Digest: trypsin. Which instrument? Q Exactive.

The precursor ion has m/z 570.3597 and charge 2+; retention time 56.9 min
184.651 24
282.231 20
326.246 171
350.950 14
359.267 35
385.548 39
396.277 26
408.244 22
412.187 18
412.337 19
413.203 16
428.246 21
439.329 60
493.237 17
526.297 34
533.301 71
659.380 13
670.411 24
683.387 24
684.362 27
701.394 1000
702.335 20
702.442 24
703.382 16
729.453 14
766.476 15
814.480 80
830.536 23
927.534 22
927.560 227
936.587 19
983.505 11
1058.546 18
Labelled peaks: y5 533.301, y7 +PA 701.394, y8 +I 814.480, y9 +L 927.560, b3 +LVL 326.246, b4 +I 439.329, y7-H2O 683.387, y7-NH3 684.362
Proposed sequence: LVLIPASSLAR
Probability correct: 85%
Alternatives: none of these 15%
Modifications: none; Molecular formula: C52H94N14O14; Calculated mass: 1138.7074 Da; Precursor error: -2.2 ppm; Explained intensity: 76%; Observed mass: 1138.705 Da